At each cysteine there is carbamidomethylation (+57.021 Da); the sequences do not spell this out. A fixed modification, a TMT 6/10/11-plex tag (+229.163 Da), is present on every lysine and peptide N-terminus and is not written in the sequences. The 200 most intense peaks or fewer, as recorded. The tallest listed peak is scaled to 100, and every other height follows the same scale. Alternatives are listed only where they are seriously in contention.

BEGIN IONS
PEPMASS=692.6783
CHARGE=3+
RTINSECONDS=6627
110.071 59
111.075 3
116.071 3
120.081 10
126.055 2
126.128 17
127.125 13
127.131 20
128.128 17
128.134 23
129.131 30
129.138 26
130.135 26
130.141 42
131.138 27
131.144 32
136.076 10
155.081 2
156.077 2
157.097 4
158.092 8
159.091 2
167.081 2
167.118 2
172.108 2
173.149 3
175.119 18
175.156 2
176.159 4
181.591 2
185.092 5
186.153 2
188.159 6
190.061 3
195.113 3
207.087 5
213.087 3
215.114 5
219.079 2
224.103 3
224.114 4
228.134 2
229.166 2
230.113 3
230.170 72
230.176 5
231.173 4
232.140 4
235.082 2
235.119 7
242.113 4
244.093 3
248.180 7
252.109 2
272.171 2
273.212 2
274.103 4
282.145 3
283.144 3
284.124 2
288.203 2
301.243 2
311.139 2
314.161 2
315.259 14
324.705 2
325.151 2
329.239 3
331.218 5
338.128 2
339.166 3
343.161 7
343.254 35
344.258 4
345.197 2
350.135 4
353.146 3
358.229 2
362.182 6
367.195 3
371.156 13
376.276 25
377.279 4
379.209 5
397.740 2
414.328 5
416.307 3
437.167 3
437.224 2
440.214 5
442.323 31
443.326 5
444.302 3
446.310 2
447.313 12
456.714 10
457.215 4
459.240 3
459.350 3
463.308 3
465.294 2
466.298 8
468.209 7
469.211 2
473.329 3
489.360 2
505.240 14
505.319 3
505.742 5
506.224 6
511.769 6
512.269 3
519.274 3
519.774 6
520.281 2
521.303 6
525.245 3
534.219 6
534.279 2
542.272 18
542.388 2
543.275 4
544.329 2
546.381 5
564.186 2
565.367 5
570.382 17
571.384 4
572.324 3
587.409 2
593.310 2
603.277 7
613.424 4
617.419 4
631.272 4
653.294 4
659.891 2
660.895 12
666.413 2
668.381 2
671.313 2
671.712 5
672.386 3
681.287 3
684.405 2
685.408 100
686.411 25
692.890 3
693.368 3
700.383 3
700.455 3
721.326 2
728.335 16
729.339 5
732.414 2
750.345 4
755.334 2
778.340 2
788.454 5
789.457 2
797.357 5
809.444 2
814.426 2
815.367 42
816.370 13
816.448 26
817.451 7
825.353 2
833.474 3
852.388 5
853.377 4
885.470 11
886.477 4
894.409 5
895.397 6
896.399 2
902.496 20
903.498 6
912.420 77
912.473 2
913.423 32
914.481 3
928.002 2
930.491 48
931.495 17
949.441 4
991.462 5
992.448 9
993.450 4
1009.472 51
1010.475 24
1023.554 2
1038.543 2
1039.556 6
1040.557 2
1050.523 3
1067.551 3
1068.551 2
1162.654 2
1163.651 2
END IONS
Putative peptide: LVQDMNHPPSGEYFGR [99%]
Monoisotopic mass: 2075.0097 Da
Error: +1.6 ppm
Explained intensity: 79%
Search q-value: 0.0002
Precursor neutral mass: 2075.013 Da
Order not fixed by the main ion series: none
Explained peaks:
m/z 110.07: imm(H)
m/z 111.08: imm(H) isotope
m/z 120.08: imm(F)
m/z 126.13: reporter ion
m/z 127.13: reporter ion
m/z 127.13: reporter ion
m/z 128.13: reporter ion
m/z 128.13: reporter ion
m/z 129.13: reporter ion
m/z 129.14: reporter ion
m/z 130.14: reporter ion
m/z 130.14: reporter ion
m/z 131.14: reporter ion
m/z 131.14: reporter ion
m/z 136.08: imm(Y)
m/z 157.10: internal PS-CO
m/z 158.09: y1-NH3
m/z 167.08: internal PS-H2O
m/z 167.12: internal PP-CO
m/z 175.12: y1
m/z 185.09: internal PS
m/z 195.11: internal PP
m/z 215.11: y2-NH3
m/z 224.10: internal PSG-H2O
m/z 224.11: internal NH-CO
m/z 228.13: internal VQ
m/z 230.17: whole tag
m/z 231.17: whole tag isotope
m/z 232.14: y2
m/z 235.12: internal HP
m/z 242.11: internal PSG
m/z 244.09: internal QD
m/z 252.11: internal NH
m/z 274.10: internal SGE
m/z 282.15: internal PPS
m/z 283.14: internal YF-CO
m/z 311.14: internal YF
m/z 315.26: a1
m/z 339.17: internal PPSG
m/z 343.16: internal VQD
m/z 343.25: b1
m/z 344.26: b1 isotope
m/z 350.14: internal GEY
m/z 362.18: y3-NH3
m/z 371.16: internal PSGE
m/z 379.21: y3
m/z 414.33: a2
m/z 437.17: internal SGEY
m/z 442.32: b2
m/z 443.33: b2 isotope
m/z 456.71: y8^2+
m/z 457.22: y8^2+ isotope
m/z 468.21: internal PPSGE
m/z 469.21: internal PPSGE isotope
m/z 505.24: y9^2+
m/z 505.74: y9^2+ isotope
m/z 525.25: y4-NH3
m/z 534.22: internal PSGEY
m/z 534.28: b7^2+
m/z 542.27: y4
m/z 542.39: a3
m/z 543.28: y4 isotope
m/z 570.38: b3
m/z 571.38: b3 isotope
m/z 631.27: internal PPSGEY
m/z 668.38: b4-NH3
m/z 671.31: y5
m/z 681.29: internal PSGEYF
m/z 685.41: b4
m/z 686.41: b4 isotope
m/z 728.34: y6
m/z 729.34: y6 isotope
m/z 788.45: a5
m/z 789.46: a5 isotope
m/z 797.36: y7-H2O
m/z 815.37: y7
m/z 816.37: y7 isotope
m/z 816.45: b5
m/z 817.45: b5 isotope
m/z 894.41: y8-H2O
m/z 895.40: y8-NH3
m/z 896.40: y8-NH3 isotope
m/z 902.50: a6
m/z 903.50: a6 isotope
m/z 912.42: y8
m/z 912.47: b6-H2O
m/z 913.42: y8 isotope
m/z 930.49: b6
m/z 931.50: b6 isotope
m/z 991.46: y9-H2O
m/z 992.45: y9-NH3
m/z 993.45: y9-NH3 isotope
m/z 1009.47: y9
m/z 1010.48: y9 isotope
m/z 1039.56: a7
m/z 1040.56: a7 isotope
m/z 1050.52: b7-NH3
m/z 1067.55: b7
m/z 1068.55: b7 isotope

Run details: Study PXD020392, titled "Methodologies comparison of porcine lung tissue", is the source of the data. The material is from Sus scrofa domesticus. Conditions of this sample: material: lung tissue; tmt mix: control and hydrogen sulfide inhalation lung samples; fraction: fraction 4. Peptides were produced with trypsin as the protease. Peptides were fragmented with HCD and the spectra were recorded on Orbitrap Fusion Lumos.